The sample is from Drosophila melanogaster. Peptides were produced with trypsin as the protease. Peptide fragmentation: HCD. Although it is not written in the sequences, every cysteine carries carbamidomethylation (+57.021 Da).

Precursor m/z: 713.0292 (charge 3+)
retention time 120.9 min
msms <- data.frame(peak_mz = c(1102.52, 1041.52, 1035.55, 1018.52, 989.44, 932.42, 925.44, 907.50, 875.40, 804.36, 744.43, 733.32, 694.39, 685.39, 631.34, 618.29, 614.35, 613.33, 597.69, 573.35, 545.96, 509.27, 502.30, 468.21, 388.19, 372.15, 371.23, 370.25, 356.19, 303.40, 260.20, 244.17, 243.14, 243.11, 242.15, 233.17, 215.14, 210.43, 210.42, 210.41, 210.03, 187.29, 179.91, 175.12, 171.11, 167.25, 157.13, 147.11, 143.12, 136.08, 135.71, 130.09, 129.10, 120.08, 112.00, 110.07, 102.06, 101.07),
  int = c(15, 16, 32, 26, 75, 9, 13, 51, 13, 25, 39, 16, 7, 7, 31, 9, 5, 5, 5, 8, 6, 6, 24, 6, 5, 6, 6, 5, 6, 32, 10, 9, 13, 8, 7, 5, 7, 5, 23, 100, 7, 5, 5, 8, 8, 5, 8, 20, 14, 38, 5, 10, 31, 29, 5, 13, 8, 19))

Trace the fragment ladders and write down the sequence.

The 3+ precursor ion, m/z 713.0292, has neutral mass 2136.066 Da.

The y series is read from the C-terminus and starts from water plus a proton (19.018):
y1 147.11: +128.09 = K
y2 260.20: +113.09 = L/I
y4 502.30: +242.10 = a mass that would fit N + Q
y5 631.34: +129.04 = E
y6 744.43: +113.09 = L/I
y7 907.50: +163.07 = Y
y8 1035.55: +128.05 = Q
The last y ion falls 1101.52 short of MH+, which corresponds to a gap of unknown composition

Reading the b ions from the N-terminus, with a proton (1.007) as the start:
b ion 618.29: +617.28 = a gap of unknown composition
b ion 733.32: +115.03 = D
b ion 804.36: +71.04 = A
b ion 875.40: +71.04 = A
b ion 932.42: +57.02 = G
b ion 989.44: +57.02 = G
b ion 1102.52: +113.08 = L/I

Sequence with mass gaps: <gap 617.28>DAAGGLQYLE<gap 242.10>LK. Read L as L or I.

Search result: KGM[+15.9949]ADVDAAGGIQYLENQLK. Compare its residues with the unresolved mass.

617.28: KGM[+15.9949]ADV, 617.284 by calculation
242.10: NQ, 242.102 by calculation
The peptide's calculated mass is 2136.052 Da.

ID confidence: very strong
What each peak is:
989.44	b11
907.50	y7
744.43	y6
136.08	immonium Y
1035.55	y8
631.34	y5
129.10	y1-H2O
1018.52	y8-NH3
804.36	b8
502.30	y4
147.11	y1
101.07	immonium Q
733.32	b7
1102.52	b12
143.12	GI-CO internal
925.44	b11-CH4SO
875.40	b9
243.14	LE internal
130.09	y1-NH3
260.20	y2
932.42	b10
618.29	b6
102.06	immonium E
171.11	GI internal
243.11	NQ internal
242.15	IQ internal
215.14	LE-CO internal
356.19	NQL internal
372.15	ENQ internal
509.27	y8-H2O++
371.23	y3-NH3
613.33	y5-H2O
370.25	y3-H2O